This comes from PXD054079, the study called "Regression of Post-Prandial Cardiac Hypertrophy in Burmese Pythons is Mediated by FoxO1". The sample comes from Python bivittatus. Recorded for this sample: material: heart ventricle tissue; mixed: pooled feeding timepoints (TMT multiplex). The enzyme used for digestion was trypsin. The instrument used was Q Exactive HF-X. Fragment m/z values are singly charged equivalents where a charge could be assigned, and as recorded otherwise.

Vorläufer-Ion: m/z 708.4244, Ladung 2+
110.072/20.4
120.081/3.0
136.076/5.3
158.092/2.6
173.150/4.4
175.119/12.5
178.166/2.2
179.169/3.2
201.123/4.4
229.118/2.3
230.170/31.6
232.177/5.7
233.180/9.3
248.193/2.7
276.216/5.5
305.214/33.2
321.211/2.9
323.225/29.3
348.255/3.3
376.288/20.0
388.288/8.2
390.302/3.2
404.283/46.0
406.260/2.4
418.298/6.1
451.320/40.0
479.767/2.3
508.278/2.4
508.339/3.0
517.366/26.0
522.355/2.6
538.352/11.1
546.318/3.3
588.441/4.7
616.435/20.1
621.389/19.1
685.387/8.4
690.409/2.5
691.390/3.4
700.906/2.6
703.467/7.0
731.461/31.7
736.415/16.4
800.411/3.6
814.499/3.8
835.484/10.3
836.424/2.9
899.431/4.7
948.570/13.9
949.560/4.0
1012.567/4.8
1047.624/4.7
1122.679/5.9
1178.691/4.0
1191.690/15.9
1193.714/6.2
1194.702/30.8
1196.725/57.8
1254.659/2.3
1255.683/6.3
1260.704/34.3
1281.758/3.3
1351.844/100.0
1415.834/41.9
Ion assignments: [(451.320, "y1"), (538.352, "y2"), (685.387, "y3"), (800.411, "y4"), (1012.567, "y6"), (404.283, "b1"), (517.366, "b2"), (616.435, "b3"), (731.461, "b4"), (621.389, "y3-CH4SO"), (736.415, "y4-CH4SO"), (835.484, "y5-CH4SO"), (948.570, "y6-CH4SO"), (814.499, "b5-CH4SO"), (376.288, "a1"), (588.441, "a3"), (703.467, "a4"), (1415.834, "parent"), (305.214, "intact tag"), (949.560, "y6-CH4SO iso1")]
Possible identities:
* (+304.21)-VLVDM(+15.99)SK(+304.21) | 99%
PTMs: a TMTpro tag on the N-terminus, oxidation on M5 and a TMTpro tag on K7 | Molecular formula: C50[13C]14H112N10[15N]4O18S | Precursor mass error: -0.6 ppm | Intensity explained: 44% | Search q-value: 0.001 | From protein: T-complex protein 1 subunit beta (CCT2, A0A9F2MXC5) | Taxon: Python bivittatus | Measured neutral mass: 1414.834 Da | Residues whose order the peaks leave open: none